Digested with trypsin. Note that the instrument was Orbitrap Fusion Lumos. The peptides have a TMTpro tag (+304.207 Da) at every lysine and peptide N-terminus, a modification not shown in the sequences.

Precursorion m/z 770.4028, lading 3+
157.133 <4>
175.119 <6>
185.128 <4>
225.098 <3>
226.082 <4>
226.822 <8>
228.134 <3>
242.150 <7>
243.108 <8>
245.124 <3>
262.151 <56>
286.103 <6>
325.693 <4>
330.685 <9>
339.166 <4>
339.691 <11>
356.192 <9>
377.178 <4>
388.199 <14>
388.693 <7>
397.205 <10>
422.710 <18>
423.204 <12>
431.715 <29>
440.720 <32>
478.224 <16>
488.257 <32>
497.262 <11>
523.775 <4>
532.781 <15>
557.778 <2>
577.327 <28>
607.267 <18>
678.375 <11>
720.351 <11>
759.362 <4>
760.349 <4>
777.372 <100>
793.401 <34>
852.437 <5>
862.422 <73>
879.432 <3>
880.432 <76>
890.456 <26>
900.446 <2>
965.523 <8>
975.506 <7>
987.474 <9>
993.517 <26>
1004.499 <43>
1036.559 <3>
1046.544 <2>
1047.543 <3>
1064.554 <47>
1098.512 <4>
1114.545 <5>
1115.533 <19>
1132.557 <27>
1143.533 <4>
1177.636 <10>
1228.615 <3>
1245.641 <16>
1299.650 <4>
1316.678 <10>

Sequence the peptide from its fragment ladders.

Given a precursor m/z of 770.4028 and a charge of 3+, the neutral mass equals 2308.187 Da.

Take water plus a proton (19.018) as the start and read the y series from the C-terminus:
y1 175.119: +156.101 = R
y2 262.151: +87.032 = S
y3 377.178: +115.027 = D
y4 478.224: +101.046 = T
y5 607.267: +129.043 = E
y6 720.351: +113.084 = L/I
y7 777.372: +57.021 = G
y8 890.456: +113.084 = L/I
y9 1004.499: +114.043 = N
y10 1132.557: +128.058 = Q
y11 1245.641: +113.084 = L/I
y12 1316.678: +71.037 = A
Final y -> MH+: 992.52 = residues left unassigned

b ions in order from the N-terminus, measured from a proton (1.007):
b? 577.327: +576.320 = residues left unassigned
b? 678.375: +101.048 = T
b? 793.401: +115.026 = D
b? 880.432: +87.031 = S
b? 993.517: +113.085 = L/I
b? 1064.554: +71.037 = A
b? 1177.636: +113.082 = L/I

Combined: [576.320]TDSLALQNLGLETDSR. These steps give only the mass of each gap. I and L are not distinguished.

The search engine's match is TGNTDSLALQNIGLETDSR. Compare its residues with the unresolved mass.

576.320: (+304.21)-TGN, 576.319 by calculation
Whole peptide: calculated 2308.183 Da, measured 2308.187.

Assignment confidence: 99%
Marked peaks:
777.37 → y7
880.43 → b6
862.42 → b6-18
262.15 → y2
1064.55 → b8
1004.50 → y9
793.40 → b5
577.33 → b3
1132.56 → y10
890.46 → y8
993.52 → b7
1115.53 → y10-17
607.27 → y5
478.22 → y4
1245.64 → y11
720.35 → y6
678.38 → b4
1177.64 → b9
1316.68 → y12
356.19 → internal LQN
987.47 → y9-17
243.11 → internal QN
965.52 → a7
242.15 → internal LQ
975.51 → b7-18
175.12 → y1
1114.55 → y10-18
852.44 → a6
377.18 → y3
760.35 → y7-17
157.13 → internal LA-28
759.36 → y7-18
1299.65 → y12-17
185.13 → internal LA
245.12 → y2-17
1228.62 → y11-17
228.13 → internal NI
1036.56 → a8
1047.54 → b8-18+i
557.78 → y10-18(2+)
1046.54 → b8-18